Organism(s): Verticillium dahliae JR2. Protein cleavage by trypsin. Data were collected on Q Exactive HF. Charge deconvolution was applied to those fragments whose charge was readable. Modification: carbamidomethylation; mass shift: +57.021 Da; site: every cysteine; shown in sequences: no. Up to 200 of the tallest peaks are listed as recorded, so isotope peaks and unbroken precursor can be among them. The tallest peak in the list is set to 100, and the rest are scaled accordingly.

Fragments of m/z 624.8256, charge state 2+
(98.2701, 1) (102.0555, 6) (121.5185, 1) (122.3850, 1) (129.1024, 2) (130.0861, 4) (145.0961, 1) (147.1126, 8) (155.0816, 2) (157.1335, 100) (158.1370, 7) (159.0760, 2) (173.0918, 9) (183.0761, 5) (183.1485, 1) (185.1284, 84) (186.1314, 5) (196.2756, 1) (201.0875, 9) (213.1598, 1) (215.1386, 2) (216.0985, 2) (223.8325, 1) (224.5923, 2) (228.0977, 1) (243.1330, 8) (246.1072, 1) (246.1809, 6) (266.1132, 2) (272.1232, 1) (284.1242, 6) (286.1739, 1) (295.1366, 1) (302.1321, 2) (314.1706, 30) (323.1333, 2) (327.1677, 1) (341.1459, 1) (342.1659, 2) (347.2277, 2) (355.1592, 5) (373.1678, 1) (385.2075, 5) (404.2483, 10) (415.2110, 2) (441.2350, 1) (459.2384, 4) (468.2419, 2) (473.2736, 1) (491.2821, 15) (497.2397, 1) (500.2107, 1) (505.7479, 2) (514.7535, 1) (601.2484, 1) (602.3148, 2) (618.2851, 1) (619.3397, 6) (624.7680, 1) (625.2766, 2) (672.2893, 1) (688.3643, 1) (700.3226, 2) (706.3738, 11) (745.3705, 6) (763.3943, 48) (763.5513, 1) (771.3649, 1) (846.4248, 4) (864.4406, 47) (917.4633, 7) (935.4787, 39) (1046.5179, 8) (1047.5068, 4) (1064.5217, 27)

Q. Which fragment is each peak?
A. 147.1126: y1 +K, 246.1809: y2 +V, 347.2277: y3 +T, 404.2483: y4 +G, 491.2821: y5 +S, 619.3397: y6 +Q, 706.3738: y7 +S, 763.3943: y8 +G, 864.4406: y9 +T, 935.4787: y10 +A, 468.2419: y10++, 1064.5217: y11 +E, 185.1284: b2 +AL, 314.1706: b3 +E, 385.2075: b4 +A, 129.1024: y1-H2O, 130.0861: y1-NH3, 473.2736: y5-H2O, 602.3148: y6-NH3, 688.3643: y7-H2O, 846.4248: y9-H2O, 917.4633: y10-H2O, 459.2384: y10-H2O++, 1046.5179: y11-H2O, 157.1335: a2, 286.1739: a3, 145.0961: AT-CO internal, 155.0816: AT-H2O internal, 159.0760: TG internal, 173.0918: AT internal, 183.0761: EA-H2O internal, 201.0875: EA internal, 215.1386: LE-CO internal, 216.0985: SQ internal, 228.0977: TGS-H2O internal, 243.1330: LE internal, 246.1072: TGS internal, 284.1242: EAT-H2O internal, 302.1321: EAT internal, 102.0555: immonium E, 158.1370: a2 13C, 186.1314: b2 13C

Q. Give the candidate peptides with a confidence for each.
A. ALEATGSQSGTVK
Confidence: almost certain

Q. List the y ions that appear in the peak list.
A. y1, y2, y3, y4, y5, y6, y7, y8, y9, y10 and y11.

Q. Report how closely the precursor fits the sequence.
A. The calculated value is m/z 624.8251, and the resulting error is +0.7 ppm.